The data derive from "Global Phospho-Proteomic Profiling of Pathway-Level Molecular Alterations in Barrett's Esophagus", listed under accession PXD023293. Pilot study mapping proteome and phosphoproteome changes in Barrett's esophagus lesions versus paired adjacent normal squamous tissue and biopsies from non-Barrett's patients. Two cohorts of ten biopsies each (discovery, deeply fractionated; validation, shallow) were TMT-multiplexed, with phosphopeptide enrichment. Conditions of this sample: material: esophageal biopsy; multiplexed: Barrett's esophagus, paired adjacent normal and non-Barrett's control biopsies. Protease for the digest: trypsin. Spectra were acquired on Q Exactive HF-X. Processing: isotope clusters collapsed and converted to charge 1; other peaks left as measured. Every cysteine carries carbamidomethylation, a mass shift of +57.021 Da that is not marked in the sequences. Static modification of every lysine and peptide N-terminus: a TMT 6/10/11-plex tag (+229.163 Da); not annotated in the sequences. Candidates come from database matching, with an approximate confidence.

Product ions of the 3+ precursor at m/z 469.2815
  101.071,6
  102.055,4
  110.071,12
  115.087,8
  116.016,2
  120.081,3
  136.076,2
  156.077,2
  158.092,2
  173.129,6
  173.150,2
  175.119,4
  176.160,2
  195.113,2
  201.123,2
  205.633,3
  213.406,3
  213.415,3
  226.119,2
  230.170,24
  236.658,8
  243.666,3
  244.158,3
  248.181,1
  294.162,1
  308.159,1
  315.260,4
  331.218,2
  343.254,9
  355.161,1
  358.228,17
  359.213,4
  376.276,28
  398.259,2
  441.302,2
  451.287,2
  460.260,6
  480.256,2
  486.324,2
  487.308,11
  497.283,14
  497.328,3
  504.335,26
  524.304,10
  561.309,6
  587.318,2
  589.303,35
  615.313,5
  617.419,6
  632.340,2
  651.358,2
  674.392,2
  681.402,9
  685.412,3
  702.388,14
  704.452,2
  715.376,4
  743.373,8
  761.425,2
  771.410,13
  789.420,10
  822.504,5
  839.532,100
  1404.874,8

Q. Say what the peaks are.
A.
* 589.303 = b3
* 376.276 = y1
* 504.335 = y2
* 230.170 = tag ion
* 702.388 = b4
* 771.410 = b5-H2O
* 487.308 = y2-NH3
* 789.420 = b5
* 561.309 = a3
* 101.071 = imm. Q
* 460.260 = b2
* 617.419 = y3
* 359.213 = b1
* 102.055 = imm. E
* 244.158 = y2-NH3 2+
* 674.392 = a4
* 761.425 = a5
* 486.324 = y2-H2O
* 704.452 = y4
* 331.218 = a1

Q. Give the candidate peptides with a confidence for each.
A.
1) ETELSLQK, almost certain

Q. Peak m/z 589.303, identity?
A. Assignment for m/z 589.303: b3, i.e. the first 3 residues (ETE), charge 1+.